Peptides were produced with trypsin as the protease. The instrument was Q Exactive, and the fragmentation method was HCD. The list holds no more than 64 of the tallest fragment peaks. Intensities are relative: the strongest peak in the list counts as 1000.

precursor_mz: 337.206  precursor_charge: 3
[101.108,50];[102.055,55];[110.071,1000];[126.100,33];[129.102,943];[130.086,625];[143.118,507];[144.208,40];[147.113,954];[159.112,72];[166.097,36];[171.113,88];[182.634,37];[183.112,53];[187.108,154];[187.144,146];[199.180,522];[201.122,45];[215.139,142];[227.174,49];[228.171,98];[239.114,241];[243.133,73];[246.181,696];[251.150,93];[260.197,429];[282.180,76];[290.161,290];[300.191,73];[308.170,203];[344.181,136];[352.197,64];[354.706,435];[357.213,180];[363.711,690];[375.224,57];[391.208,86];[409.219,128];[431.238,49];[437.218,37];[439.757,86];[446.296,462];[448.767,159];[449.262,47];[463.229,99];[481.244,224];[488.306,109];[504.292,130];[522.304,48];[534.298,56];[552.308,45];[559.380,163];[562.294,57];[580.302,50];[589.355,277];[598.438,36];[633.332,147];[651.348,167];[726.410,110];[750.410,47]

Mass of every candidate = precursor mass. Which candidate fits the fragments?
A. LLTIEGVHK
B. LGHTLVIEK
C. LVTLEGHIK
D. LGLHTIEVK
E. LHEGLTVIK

Result: D, LGLHTIEVK.

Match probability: 99%
Annotation:
101.108 Imm-K
102.055 Imm-E
110.071 Imm-H
129.102 y1-H2O
130.086 y1-NH3
143.118 a2
147.113 y1
171.113 b2
187.144 int TI-CO
215.139 int TI
228.171 y2-H2O
239.114 int HT
243.133 int IE
246.181 y2
251.150 int LH
308.170 int GLH
344.181 int TIE
352.197 int LHT
354.706 y6-H2O++
357.213 y3-H2O
363.711 y6++
375.224 y3
409.219 int GLHT
439.757 y8-H2O++
448.767 y8++
488.306 y4
504.292 b5-H2O
522.304 b5
589.355 y5
726.410 y6